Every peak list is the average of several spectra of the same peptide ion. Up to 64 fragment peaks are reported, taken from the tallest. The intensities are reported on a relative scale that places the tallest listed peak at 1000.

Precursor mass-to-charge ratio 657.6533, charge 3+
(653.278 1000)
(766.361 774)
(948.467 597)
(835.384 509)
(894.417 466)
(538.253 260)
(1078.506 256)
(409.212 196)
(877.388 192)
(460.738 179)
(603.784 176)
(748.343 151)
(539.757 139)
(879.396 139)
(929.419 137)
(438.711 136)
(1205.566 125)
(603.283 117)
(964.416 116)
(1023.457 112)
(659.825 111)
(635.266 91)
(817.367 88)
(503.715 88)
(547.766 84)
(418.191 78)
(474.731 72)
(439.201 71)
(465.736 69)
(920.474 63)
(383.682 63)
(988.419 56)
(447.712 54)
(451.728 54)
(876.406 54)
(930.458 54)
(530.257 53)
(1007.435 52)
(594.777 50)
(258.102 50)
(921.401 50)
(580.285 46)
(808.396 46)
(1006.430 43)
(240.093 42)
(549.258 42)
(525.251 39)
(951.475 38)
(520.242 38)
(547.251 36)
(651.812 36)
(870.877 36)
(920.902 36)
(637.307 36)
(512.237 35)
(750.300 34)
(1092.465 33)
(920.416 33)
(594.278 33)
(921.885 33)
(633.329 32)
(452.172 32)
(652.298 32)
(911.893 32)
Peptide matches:
  ITDRFDSLEQLDEFSR, firm, 99%
Chemical formula: C85H131N23O31
Share of listed intensity explained: 76%
Protein: Cytochrome b559 subunit alpha (psbE, P69388)
Stretches of unproven order: T2-F5, F14-R16
Annotated peaks: 409.212 y3 +FSR, 538.253 y4 +E, 653.278 y5 +D, 766.361 y6 +L, 383.682 y6^2, 894.417 y7 +Q, 447.712 y7^2, 1023.457 y8 +E, 512.237 y8^2, 929.419 y15^2, 633.329 b5, 748.343 b6 +D, 835.384 b7 +S, 418.191 b7^2, 948.467 b8 +L, 474.731 b8^2, 1205.566 b10 +EQ, 603.283 b10^2, 659.825 b11^2 +L, 520.242 y4-18, 635.266 y5-18, 876.406 y7-18, 877.388 y7-17, 438.711 y7-18^2, 439.201 y7-17^2, 1006.430 y8-17, 503.715 y8-17^2, 920.416 y15-18^2, 920.902 y15-17^2, 817.367 b7-18, 930.458 b8-18, 594.278 b10-18^2, 920.474 a8, 240.093 int. EQ-18, 258.102 int. EQ, 921.401 y15-17^2 13C, 1007.435 y8-17 13C

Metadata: Material from Zea mays was analysed. Fragmented using CID.